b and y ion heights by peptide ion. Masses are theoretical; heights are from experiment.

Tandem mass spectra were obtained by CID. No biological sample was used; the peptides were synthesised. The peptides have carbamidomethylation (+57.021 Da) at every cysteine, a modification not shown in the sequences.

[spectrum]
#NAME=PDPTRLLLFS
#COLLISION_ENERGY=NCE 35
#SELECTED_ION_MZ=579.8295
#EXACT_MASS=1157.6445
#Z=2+
Peak m/z|Abundance|Ion
213.087|200|b2
253.118|200|y2
340.690|40|b6++
366.202|50|y3
374.739|20|y6++
397.232|90|b7++
453.774|290|b8++
473.790|509|y8++
479.286|40|y4
527.308|999|b9++
531.303|30|y9++
567.289|150|b5
680.373|70|b6
748.472|20|y6
793.457|310|b7
849.519|10|y7
906.541|490|b8
946.572|629|y8
1053.609|20|b9
1061.599|40|y9

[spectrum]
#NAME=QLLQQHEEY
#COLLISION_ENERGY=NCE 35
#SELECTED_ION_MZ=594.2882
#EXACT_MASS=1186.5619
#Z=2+
Peak m/z|Abundance|Ion
182.081|285|y1
242.150|285|b2
355.234|214|b3
417.175|214|y6++
473.717|357|y7++
503.751|999|b8++
577.225|642|y4
705.284|500|y5
833.342|500|y6
877.453|143|b7
946.427|357|y7

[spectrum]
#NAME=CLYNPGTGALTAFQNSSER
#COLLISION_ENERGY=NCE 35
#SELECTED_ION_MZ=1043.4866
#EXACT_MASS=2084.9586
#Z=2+
Peak m/z|Abundance|Ion
391.194|20|y3
437.185|180|b3
478.226|60|y4
520.244|10|y9++
551.228|190|b4
592.269|120|y5
648.281|20|b5
705.302|30|b6
720.327|230|y6
768.376|380|y15++
806.350|80|b7
825.398|190|y16++
863.372|40|b8
867.396|500|y7
906.929|150|y17++
934.409|110|b9
938.433|330|y8
963.471|20|y18++
1039.480|10|y9
1148.541|140|b11
1152.564|260|y10
1219.578|150|b12
1223.601|110|y11
1280.623|300|y12
1366.646|100|b13
1381.671|90|y13
1438.692|80|y14
1494.705|60|b14
1535.745|999|y15
1608.748|30|b15
1649.788|190|y16
1695.780|20|b16
1812.851|20|y17
1911.854|20|b18

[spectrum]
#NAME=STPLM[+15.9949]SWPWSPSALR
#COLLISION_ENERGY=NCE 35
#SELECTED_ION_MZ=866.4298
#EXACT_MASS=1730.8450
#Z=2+
Peak m/z|Abundance|Ion
543.325|170|y5
546.259|10|b5
630.357|90|y6
633.291|10|b6
772.390|999|y13++
816.436|20|y7
819.371|90|b7
913.489|559|y8
916.423|10|b8
1099.568|70|y9
1102.503|30|b9
1186.600|60|y10
1189.535|60|b10
1333.636|20|y11
1557.741|20|b14